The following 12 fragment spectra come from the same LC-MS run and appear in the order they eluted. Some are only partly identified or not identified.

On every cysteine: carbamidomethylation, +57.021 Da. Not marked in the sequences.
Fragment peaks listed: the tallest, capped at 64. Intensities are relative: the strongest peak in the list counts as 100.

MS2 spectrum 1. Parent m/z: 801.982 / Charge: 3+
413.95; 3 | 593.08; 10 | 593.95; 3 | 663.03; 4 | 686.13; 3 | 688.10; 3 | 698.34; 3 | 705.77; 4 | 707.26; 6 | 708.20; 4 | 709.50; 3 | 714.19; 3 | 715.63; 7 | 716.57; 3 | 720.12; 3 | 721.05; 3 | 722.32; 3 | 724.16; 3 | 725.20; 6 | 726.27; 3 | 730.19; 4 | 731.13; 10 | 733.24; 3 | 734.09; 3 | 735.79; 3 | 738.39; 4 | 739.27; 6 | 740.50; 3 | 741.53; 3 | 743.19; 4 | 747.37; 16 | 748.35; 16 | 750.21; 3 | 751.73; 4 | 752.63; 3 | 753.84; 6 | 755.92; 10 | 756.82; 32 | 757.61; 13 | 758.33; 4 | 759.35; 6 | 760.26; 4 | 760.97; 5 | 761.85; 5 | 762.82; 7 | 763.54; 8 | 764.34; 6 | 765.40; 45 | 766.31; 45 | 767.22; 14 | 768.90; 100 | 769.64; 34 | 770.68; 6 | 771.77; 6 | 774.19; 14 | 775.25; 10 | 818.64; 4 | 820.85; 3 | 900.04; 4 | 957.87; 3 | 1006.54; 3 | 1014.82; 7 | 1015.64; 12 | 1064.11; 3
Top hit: GRLVREDENDAS(+79.97)DDEDDDEK as its M+2 isotope 75%
Assignments: 593.08 -> b10²⁺, 663.03 -> b12-H3PO4²⁺, 750.21 -> y6, 768.90 -> precursor-H3PO4³⁺, 769.64 -> b13²⁺, 900.04 -> b16-H3PO4²⁺

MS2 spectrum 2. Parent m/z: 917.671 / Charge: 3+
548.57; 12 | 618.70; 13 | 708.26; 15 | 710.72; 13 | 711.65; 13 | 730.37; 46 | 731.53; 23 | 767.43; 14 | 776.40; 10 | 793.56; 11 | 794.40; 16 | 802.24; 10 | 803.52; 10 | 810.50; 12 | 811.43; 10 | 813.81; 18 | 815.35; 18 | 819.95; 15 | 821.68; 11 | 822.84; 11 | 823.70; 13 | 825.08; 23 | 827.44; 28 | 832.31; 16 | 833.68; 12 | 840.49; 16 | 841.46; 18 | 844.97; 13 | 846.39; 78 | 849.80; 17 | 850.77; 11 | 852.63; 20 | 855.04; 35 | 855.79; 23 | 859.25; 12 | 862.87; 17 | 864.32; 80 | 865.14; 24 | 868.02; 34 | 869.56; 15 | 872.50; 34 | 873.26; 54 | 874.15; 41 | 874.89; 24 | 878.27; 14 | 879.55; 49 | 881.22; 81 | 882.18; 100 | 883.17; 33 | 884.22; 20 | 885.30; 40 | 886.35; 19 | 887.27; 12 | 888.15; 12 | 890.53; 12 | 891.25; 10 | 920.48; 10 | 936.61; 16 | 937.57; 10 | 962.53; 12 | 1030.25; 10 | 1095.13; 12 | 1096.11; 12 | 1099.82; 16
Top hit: SRS(+79.97)LS(+79.97)NSNPDISGT(+79.97)PTS(+79.97)PDDEVR 10%; SRSLS(+79.97)NS(+79.97)NPDISGT(+79.97)PTS(+79.97)PDDEVR 10%; SRS(+79.97)LSNS(+79.97)NPDISGT(+79.97)PTS(+79.97)PDDEVR 10%; S(+79.97)RSLS(+79.97)NSNPDISGT(+79.97)PTS(+79.97)PDDEVR 5%
These differ only in where the modification sits.
Assignments for the leading candidate: 710.72 -> y12²⁺, 730.37 -> y6, 731.53 -> y6+i, 767.43 -> y13²⁺, 794.40 -> b7-H3PO4, 825.08 -> y14²⁺, 873.26 -> y15²⁺, 885.30 -> precursor-H3PO4³⁺, 962.53 -> b17-H3PO4²⁺

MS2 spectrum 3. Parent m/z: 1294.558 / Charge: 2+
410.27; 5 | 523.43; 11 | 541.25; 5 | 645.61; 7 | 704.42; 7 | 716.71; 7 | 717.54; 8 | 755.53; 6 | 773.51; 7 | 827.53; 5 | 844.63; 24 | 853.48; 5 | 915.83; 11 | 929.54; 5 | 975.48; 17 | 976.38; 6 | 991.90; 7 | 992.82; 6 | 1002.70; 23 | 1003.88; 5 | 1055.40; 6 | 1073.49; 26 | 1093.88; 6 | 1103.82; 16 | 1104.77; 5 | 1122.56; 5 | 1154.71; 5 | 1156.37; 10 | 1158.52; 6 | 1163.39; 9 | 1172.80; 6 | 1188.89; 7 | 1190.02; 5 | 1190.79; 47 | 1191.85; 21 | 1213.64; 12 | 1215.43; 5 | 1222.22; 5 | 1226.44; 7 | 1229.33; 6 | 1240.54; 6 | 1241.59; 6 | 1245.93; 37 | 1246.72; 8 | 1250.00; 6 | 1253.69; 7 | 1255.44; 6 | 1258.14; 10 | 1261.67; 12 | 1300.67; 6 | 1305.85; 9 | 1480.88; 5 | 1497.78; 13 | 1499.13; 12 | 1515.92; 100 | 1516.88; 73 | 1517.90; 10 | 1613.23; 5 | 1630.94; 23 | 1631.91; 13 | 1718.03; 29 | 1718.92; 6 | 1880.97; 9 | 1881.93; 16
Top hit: PS(+79.97)QDSLYSDPLDSTSAQAGEGVQR 55%; PSQDS(+79.97)LYSDPLDSTSAQAGEGVQR 40%
These differ only in where the modification sits.
Assignments for the leading candidate: 410.27 -> b4-H3PO4, 645.61 -> y6, 716.71 -> y7, 773.51 -> b7-H3PO4, 827.53 -> y8-NH3, 844.63 -> y8, 853.48 -> b7-H2O, 915.83 -> y9, 975.48 -> b9-H3PO4, 976.38 -> b9-H3PO4+i, 1002.70 -> y10, 1003.88 -> y10+i, 1073.49 -> b9, 1103.82 -> y11, 1104.77 -> y11+i, 1172.80 -> y12-H2O, 1190.79 -> y12, 1191.85 -> y12+i, 1245.93 -> precursor-H3PO4²⁺, 1300.67 -> b12-H3PO4, 1305.85 -> y13, 1515.92 -> y15, 1516.88 -> y15+i, 1630.94 -> y16, 1631.91 -> y16+i, 1718.03 -> y17, 1718.92 -> y17+i, 1880.97 -> y18

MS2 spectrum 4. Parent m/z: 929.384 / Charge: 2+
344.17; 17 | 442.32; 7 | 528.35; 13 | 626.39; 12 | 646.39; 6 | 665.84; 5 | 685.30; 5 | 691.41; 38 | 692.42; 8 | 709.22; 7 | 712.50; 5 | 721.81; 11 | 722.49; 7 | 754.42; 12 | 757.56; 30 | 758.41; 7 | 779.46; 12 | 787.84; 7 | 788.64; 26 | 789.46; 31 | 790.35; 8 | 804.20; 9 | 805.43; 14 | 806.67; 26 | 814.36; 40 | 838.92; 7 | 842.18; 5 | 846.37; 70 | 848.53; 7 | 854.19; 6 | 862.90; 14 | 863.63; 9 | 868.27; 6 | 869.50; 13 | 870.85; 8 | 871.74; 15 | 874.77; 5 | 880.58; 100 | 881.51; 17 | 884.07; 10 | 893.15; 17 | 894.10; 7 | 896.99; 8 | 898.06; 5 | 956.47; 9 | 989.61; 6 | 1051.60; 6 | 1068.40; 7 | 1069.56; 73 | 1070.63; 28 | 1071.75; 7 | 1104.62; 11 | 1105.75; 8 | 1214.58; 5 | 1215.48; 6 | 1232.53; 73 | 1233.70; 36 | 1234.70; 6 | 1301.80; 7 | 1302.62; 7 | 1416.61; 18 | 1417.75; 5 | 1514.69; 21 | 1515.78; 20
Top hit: IAPCPSQDSLYS(+79.97)DPLD 75%; IAPCPSQDSLY(+79.97)SDPLD 25%
These differ only in where the modification sits.
Assignments for the leading candidate: 344.17 -> y3, 442.32 -> b4, 528.35 -> y5-H3PO4, 626.39 -> b6, 691.41 -> y6-H3PO4, 692.42 -> y6-H3PO4+i, 754.42 -> b7, 789.46 -> y6, 790.35 -> y6+i, 869.50 -> b8, 880.58 -> precursor-H3PO4²⁺, 956.47 -> b9, 1051.60 -> b10-H2O, 1069.56 -> b10, 1070.63 -> b10+i, 1104.62 -> y9, 1105.75 -> y9+i, 1215.48 -> y10-NH3, 1232.53 -> y10, 1233.70 -> y10+i, 1301.80 -> b12-H3PO4, 1416.61 -> y12, 1417.75 -> y12+i, 1514.69 -> b13, 1515.78 -> b13+i

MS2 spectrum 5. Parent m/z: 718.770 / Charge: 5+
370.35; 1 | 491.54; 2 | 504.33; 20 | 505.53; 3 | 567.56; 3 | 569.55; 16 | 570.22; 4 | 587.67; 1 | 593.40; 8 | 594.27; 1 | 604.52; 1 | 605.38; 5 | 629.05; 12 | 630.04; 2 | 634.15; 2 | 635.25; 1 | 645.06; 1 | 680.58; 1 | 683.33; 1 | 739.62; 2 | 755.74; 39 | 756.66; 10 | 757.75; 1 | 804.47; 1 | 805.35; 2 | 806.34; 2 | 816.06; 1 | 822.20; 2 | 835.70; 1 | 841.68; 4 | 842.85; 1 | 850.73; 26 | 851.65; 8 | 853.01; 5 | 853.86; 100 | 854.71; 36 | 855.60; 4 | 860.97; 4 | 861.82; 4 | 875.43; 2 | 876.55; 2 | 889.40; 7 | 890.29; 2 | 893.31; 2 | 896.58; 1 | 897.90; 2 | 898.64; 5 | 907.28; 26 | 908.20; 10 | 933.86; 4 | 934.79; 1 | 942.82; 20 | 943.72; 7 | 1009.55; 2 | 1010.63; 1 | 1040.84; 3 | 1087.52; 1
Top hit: LTDPKEDPIYDEPEGLAPVPPQGLYDLPREPK as its M+1 isotope 45%; LTDPKEDPIYDEPEGLAPVPPQ(+0.98)GLYDLPREPK 45%
Either deamidation, or the instrument picked a heavier isotope.
Assignments for the leading candidate: 755.74 -> y13²⁺, 850.73 -> b15²⁺, 853.86 -> y15²⁺, 860.97 -> y23³⁺, 897.90 -> b16-H2O²⁺, 907.28 -> b16²⁺, 942.82 -> b17²⁺, 1009.55 -> b9, 1010.63 -> b9+i, 1040.84 -> b19²⁺

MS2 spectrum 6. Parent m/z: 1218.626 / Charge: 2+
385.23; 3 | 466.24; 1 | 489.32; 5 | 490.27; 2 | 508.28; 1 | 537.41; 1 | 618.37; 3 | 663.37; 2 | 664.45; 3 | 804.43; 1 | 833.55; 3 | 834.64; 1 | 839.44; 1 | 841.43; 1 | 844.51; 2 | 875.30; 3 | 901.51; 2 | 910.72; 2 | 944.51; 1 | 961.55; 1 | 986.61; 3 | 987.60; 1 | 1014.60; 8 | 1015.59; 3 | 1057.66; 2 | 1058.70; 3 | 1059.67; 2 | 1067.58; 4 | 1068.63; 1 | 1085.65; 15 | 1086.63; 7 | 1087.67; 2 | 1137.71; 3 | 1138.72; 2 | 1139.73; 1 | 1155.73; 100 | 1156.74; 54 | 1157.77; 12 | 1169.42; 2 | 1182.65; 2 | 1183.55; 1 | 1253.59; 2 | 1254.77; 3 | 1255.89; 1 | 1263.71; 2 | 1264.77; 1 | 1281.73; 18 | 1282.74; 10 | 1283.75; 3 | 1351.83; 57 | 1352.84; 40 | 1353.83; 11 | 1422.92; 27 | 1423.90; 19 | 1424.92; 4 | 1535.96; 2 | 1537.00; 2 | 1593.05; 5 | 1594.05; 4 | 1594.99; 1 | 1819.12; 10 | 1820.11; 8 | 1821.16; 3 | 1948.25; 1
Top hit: PIYDEPEGLAPVPPQGLYDLPR 99%
Assignments: 385.23 -> y3, 489.32 -> b4, 490.27 -> b4+i, 618.37 -> b5, 663.37 -> y5, 833.55 -> y7, 834.64 -> y7+i, 844.51 -> b7, 901.51 -> b8, 986.61 -> a9, 1014.60 -> b9, 1015.59 -> b9+i, 1058.70 -> y9, 1059.67 -> y9+i, 1067.58 -> b10-H2O, 1068.63 -> b10-H2O+i, 1085.65 -> b10, 1086.63 -> b10+i, 1137.71 -> y10-H2O, 1155.73 -> y10, 1156.74 -> y10+i, 1182.65 -> b11, 1183.55 -> b11+i, 1254.77 -> y11, 1255.89 -> y11+i, 1263.71 -> b12-H2O, 1264.77 -> b12-H2O+i, 1281.73 -> b12, 1282.74 -> b12+i, 1351.83 -> y12, 1352.84 -> y12+i, 1422.92 -> y13, 1423.90 -> y13+i, 1593.05 -> y15, 1594.05 -> y15+i, 1819.12 -> y17, 1820.11 -> y17+i

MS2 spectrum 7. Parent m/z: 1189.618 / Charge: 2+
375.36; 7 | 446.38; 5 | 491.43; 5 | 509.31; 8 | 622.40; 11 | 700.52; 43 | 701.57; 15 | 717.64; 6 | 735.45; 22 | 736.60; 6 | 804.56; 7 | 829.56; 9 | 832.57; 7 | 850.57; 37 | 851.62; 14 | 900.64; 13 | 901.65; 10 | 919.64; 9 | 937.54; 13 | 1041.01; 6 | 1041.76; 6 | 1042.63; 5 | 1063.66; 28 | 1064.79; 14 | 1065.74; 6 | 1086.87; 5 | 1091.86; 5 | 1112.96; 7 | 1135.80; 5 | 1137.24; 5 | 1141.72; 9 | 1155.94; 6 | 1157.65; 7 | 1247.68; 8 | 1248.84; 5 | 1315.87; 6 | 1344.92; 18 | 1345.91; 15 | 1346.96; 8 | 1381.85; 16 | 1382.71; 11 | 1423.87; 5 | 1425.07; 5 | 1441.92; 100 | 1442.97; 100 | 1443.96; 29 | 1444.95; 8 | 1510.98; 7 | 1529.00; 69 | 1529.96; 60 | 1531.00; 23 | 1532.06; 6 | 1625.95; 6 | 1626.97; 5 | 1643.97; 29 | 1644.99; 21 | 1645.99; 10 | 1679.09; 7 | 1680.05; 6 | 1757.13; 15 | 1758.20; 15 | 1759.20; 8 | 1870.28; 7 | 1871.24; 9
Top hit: PGPQELLDSPPALYAEPLDSLR 99%
Assignments: 375.36 -> y3, 491.43 -> b5-H2O, 509.31 -> b5, 622.40 -> b6, 700.52 -> y6, 701.57 -> y6+i, 717.64 -> b7-H2O, 735.45 -> b7, 736.60 -> b7+i, 829.56 -> y7, 832.57 -> b8-H2O, 850.57 -> b8, 851.62 -> b8+i, 900.64 -> y8, 919.64 -> b9-H2O, 937.54 -> b9, 1063.66 -> y9, 1064.79 -> y9+i, 1112.96 -> y20²⁺, 1247.68 -> y11, 1248.84 -> y11+i, 1315.87 -> b13, 1344.92 -> y12, 1345.91 -> y12+i, 1423.87 -> y13-H2O, 1441.92 -> y13, 1442.97 -> y13+i, 1510.98 -> y14-H2O, 1529.00 -> y14, 1529.96 -> y14+i, 1625.95 -> y15-H2O, 1643.97 -> y15, 1644.99 -> y15+i, 1679.09 -> b16, 1680.05 -> b16+i, 1757.13 -> y16, 1758.20 -> y16+i, 1871.24 -> b18-H2O

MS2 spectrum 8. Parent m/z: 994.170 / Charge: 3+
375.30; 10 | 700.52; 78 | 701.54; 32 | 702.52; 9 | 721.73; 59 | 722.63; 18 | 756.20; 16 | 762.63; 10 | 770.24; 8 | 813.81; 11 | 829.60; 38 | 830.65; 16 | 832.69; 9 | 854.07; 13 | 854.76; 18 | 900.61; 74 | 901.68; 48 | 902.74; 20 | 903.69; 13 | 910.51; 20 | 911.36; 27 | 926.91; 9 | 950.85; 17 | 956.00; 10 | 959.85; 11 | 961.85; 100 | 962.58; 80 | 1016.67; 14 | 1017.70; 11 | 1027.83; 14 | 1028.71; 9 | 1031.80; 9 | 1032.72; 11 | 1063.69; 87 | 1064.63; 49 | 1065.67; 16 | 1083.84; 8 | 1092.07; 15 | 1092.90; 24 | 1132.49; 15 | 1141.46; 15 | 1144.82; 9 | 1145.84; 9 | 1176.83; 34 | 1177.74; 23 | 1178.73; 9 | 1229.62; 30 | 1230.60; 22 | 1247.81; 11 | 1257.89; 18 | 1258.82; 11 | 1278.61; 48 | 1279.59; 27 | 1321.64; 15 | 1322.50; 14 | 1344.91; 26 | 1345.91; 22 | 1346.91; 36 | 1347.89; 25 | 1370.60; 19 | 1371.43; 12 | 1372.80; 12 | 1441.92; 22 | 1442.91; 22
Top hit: KLPSPPGPQELLDS(+79.97)PPALYAEPLDSLR 95%
Assignments: 375.30 -> y3, 700.52 -> y6, 701.54 -> y6+i, 721.73 -> y13²⁺ or b14-H3PO4²⁺, 756.20 -> y14-H3PO4²⁺, 770.24 -> b15-H3PO4²⁺, 829.60 -> y7, 830.65 -> y7+i, 900.61 -> y8, 901.68 -> y8+i, 950.85 -> b18-H2O²⁺, 959.85 -> b18²⁺, 961.85 -> precursor-H3PO4³⁺, 1027.83 -> b20-H3PO4²⁺, 1063.69 -> y9, 1064.63 -> y9+i, 1141.46 -> b21²⁺, 1144.82 -> b11, 1176.83 -> y10, 1177.74 -> y10+i, 1247.81 -> y11, 1257.89 -> b12, 1258.82 -> b12+i, 1278.61 -> y23²⁺, 1321.64 -> y24²⁺ or y25-H3PO4²⁺, 1344.91 -> y12, 1345.91 -> y12+i, 1370.60 -> y25²⁺, 1372.80 -> b13, 1441.92 -> y13, 1442.91 -> y13+i

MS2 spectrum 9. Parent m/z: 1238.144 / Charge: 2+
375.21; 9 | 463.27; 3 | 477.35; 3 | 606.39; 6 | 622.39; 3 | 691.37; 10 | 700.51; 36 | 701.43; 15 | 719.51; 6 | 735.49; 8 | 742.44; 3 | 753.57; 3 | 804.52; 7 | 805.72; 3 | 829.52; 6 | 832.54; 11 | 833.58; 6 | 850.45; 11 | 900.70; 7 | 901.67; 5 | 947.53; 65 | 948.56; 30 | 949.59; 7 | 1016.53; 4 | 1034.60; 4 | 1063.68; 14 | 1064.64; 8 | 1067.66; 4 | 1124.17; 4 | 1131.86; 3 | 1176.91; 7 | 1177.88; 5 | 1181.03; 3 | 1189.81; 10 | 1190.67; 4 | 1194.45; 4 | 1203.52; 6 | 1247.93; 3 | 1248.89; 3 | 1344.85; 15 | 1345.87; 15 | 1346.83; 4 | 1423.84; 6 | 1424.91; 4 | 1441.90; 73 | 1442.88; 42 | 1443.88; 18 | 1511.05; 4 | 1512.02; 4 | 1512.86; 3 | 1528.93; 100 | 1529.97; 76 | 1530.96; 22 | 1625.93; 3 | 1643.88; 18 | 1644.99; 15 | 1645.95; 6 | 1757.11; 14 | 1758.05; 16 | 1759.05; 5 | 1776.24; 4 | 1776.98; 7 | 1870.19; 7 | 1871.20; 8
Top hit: PPGPQELLDSPPALYAEPLDSLR 99%
Assignments: 375.21 -> y3, 477.35 -> b5, 606.39 -> b6, 691.37 -> a7, 700.51 -> y6, 719.51 -> b7, 804.52 -> a8, 829.52 -> y7, 832.54 -> b8, 833.58 -> b8+i, 900.70 -> y8, 901.67 -> y8+i, 947.53 -> b9, 948.56 -> b9+i, 1016.53 -> b10-H2O, 1034.60 -> b10, 1063.68 -> y9, 1064.64 -> y9+i, 1176.91 -> y10, 1177.88 -> y10+i, 1189.81 -> y22²⁺, 1344.85 -> y12, 1345.87 -> y12+i, 1423.84 -> y13-H2O, 1441.90 -> y13, 1442.88 -> y13+i, 1528.93 -> y14, 1529.97 -> y14+i, 1625.93 -> y15-H2O, 1643.88 -> y15, 1644.99 -> y15+i, 1757.11 -> y16, 1758.05 -> b17-H2O, 1870.19 -> y17, 1871.20 -> y17+i

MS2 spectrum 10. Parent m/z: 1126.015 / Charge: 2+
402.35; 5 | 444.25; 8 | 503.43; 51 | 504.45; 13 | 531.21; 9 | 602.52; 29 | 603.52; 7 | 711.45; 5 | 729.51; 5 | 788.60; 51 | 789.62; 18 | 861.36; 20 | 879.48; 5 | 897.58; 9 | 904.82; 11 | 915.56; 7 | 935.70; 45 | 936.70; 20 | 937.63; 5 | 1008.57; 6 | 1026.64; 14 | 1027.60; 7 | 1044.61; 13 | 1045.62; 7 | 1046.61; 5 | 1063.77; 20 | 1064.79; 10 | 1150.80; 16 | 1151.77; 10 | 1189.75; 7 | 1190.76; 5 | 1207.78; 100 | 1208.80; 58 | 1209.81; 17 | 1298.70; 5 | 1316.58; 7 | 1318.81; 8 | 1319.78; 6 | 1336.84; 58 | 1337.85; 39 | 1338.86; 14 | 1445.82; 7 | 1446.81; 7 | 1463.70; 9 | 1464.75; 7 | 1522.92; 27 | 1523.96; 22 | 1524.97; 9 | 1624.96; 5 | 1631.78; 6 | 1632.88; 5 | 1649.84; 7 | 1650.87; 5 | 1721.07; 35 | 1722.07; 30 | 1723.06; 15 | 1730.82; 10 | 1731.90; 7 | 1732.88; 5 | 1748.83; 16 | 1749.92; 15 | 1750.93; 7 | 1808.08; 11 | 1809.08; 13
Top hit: SLY(+79.97)SPTWEGSQFWVTVQR 98%
Assignments: 402.35 -> y3, 444.25 -> b3, 503.43 -> y4, 504.45 -> y4+i, 531.21 -> b4, 602.52 -> y5, 603.52 -> y5+i, 711.45 -> b6-H2O, 729.51 -> b6, 788.60 -> y6, 789.62 -> y6+i, 861.36 -> y14²⁺, 897.58 -> b7-H2O, 904.82 -> y15²⁺, 915.56 -> b7, 935.70 -> y7, 936.70 -> y7+i, 1044.61 -> b8, 1063.77 -> y8, 1064.79 -> y8+i, 1150.80 -> y9, 1151.77 -> y9+i, 1189.75 -> y10-H2O, 1207.78 -> y10, 1208.80 -> y10+i, 1298.70 -> b11-H2O, 1316.58 -> b11, 1318.81 -> y11-H2O, 1336.84 -> y11, 1337.85 -> y11+i, 1445.82 -> b12-H2O, 1463.70 -> b12, 1464.75 -> b12+i, 1522.92 -> y12, 1523.96 -> y12+i, 1631.78 -> b13-H2O, 1649.84 -> b13, 1650.87 -> b13+i, 1721.07 -> y14, 1722.07 -> y14+i, 1730.82 -> b14-H2O, 1748.83 -> b14, 1749.92 -> b14+i, 1808.08 -> y15, 1809.08 -> y15+i

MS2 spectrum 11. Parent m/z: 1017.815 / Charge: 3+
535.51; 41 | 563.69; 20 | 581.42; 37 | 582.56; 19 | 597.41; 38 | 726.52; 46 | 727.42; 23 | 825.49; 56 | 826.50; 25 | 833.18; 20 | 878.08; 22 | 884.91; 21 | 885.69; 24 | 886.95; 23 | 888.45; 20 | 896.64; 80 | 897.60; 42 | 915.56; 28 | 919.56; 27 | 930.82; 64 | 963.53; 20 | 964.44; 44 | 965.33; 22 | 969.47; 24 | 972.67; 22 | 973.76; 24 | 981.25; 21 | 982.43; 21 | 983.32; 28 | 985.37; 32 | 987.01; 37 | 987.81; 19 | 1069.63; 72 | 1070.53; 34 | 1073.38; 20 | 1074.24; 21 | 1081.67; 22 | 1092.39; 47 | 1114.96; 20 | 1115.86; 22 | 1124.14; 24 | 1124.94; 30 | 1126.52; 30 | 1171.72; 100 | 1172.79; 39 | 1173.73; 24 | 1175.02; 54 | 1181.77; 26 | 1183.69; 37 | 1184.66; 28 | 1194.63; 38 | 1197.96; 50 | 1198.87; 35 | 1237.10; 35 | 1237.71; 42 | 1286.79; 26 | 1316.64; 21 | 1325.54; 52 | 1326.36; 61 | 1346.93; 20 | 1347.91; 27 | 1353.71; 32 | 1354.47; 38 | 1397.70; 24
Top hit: CPSGPGTFTFQ(+0.98)TAQGNDIFQAVETAIHR 25%; CPSGPGTFTFQTAQGN(+0.98)DIFQAVETAIHR 20%; CPSGPGTFTFQTAQGNDIFQAVETAIHR as its M+1 isotope 20%; CPSGPGTFTFQTAQ(+0.98)GNDIFQAVETAIHR 15%
Assignments for the leading candidate: 597.41 -> y5, 726.52 -> y6, 727.42 -> y6+i, 825.49 -> y7, 826.50 -> y7+i, 885.69 -> y16²⁺, 896.64 -> y8, 897.60 -> y8+i, 1069.63 -> b20-H2O²⁺, 1074.24 -> y19²⁺, 1124.94 -> y20²⁺, 1171.72 -> y10, 1172.79 -> y10+i, 1325.54 -> y24²⁺, 1353.71 -> b13, 1354.47 -> y25²⁺, 1397.70 -> y26²⁺

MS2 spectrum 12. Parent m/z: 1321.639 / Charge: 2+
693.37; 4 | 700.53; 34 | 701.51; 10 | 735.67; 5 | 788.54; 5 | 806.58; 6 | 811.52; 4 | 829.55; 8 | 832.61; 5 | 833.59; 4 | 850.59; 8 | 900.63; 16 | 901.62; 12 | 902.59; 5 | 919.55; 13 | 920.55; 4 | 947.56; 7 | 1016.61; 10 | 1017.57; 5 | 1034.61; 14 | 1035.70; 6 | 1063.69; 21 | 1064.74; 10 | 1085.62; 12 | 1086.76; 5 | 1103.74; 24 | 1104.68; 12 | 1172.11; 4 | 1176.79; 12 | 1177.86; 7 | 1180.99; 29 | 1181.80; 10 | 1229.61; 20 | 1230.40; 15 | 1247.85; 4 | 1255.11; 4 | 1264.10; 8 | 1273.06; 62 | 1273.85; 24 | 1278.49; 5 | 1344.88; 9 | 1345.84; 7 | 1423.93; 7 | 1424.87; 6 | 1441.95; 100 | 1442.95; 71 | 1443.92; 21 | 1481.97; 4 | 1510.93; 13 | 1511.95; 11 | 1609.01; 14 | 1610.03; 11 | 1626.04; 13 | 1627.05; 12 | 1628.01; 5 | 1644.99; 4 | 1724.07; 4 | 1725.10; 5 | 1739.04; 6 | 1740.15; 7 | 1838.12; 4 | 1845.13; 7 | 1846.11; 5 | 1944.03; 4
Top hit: SPPGPQELLDS(+79.97)PPALYAEPLDSLR 99%
Assignments: 693.37 -> b7, 700.53 -> y6, 701.51 -> y6+i, 788.54 -> b8-H2O, 806.58 -> b8, 811.52 -> y7-H2O, 829.55 -> y7, 900.63 -> y8, 919.55 -> b9, 920.55 -> b9+i, 1016.61 -> b10-H2O, 1034.61 -> b10, 1035.70 -> b10+i, 1063.69 -> y9, 1064.74 -> y9+i, 1103.74 -> b11-H3PO4 or y20-H3PO4²⁺, 1176.79 -> y10, 1177.86 -> y10+i, 1180.99 -> y22-H3PO4²⁺ or y21²⁺, 1247.85 -> y11, 1273.06 -> precursor-H3PO4²⁺, 1278.49 -> y23²⁺, 1344.88 -> y12, 1345.84 -> y12+i, 1423.93 -> y13-H2O, 1441.95 -> y13, 1442.95 -> y13+i, 1481.97 -> b15-H3PO4, 1510.93 -> y14-H3PO4, 1511.95 -> y14-H3PO4+i, 1609.01 -> y14, 1610.03 -> y14+i, 1626.04 -> y15-H3PO4, 1627.05 -> y15-H3PO4+i, 1644.99 -> b16-H3PO4, 1724.07 -> y15, 1739.04 -> y16-H3PO4, 1740.15 -> y16-H3PO4+i, 1845.13 -> b18-H3PO4, 1846.11 -> b18-H3PO4+i

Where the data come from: The sample was taken from Homo sapiens. EGF-stimulated HEK293 cells; tryptic digestion; phosphopeptides enriched by PolyMAC after immunoprecipitation, or by PT66 pY antibody plus PolyMAC for global analysis; LC-MS/MS on LTQ Orbitrap Velos; Proteome Discoverer 2.2. Sample details: strain: HEK293 SHP2 knockout; material: cells; genotype: SHP2 C459S/D425A substrate-trapping mutant; treatment: EGF. Digestion: trypsin. Acquired on LTQ Orbitrap Velos with CID. Fragment tolerance: 0.5 m/z.